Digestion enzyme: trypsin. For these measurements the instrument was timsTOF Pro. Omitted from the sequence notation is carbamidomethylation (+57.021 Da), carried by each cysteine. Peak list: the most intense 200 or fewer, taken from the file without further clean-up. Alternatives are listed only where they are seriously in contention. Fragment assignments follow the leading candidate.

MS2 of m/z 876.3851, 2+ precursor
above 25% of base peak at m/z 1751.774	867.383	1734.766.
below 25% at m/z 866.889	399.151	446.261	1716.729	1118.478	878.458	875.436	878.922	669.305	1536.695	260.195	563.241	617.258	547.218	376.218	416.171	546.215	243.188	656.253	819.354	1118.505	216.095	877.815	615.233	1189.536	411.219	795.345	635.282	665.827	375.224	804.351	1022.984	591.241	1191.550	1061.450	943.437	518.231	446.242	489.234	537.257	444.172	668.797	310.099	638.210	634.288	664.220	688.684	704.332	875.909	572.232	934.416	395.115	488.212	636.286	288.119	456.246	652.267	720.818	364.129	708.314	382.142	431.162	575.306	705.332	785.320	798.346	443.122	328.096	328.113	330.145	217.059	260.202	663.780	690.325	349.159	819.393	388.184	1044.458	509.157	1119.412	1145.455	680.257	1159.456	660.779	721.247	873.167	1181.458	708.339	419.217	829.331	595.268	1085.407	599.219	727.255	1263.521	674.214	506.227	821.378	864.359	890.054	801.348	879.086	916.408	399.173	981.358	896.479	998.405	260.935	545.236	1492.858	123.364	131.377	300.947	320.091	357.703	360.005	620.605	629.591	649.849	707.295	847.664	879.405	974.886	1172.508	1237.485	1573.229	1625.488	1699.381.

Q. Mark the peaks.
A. y2 = 260.195, y3 = 375.224, y4 = 446.261, y5 = 575.306, y6 = 690.325, y10 = 1118.505, y11 = 1189.536, y11(2+) = 595.268, y12(2+) = 668.797, y13(2+) = 704.332, y14 = 1536.695, b2 = 216.095, b4 = 416.171, b5 = 563.241, b6 = 634.288, b8 = 819.354, y11-NH3 = 1172.508, b3-NH3 = 328.113, b4-NH3 = 399.151, b5-H2O = 545.236, b5-NH3 = 546.215, b6-NH3 = 617.258, b8-H2O = 801.348, b10-H2O = 1044.458, b11-H2O = 1159.456, a4 = 388.184, parent-H2O(2+) = 867.383, parent = 1751.774, internal-SEA = 288.119

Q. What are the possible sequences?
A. QSEAFAGQNEDEADLK
P(correct): 99%

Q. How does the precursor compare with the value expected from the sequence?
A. Referenced to the computed m/z of 876.3896, the error is -5.1 ppm.

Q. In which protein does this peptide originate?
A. Protein TOM71 (TOM71, P38825), residues 54 to 69.

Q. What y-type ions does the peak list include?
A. y2, y3, y4, y5, y6, y10, y11, y12, y13 and y14.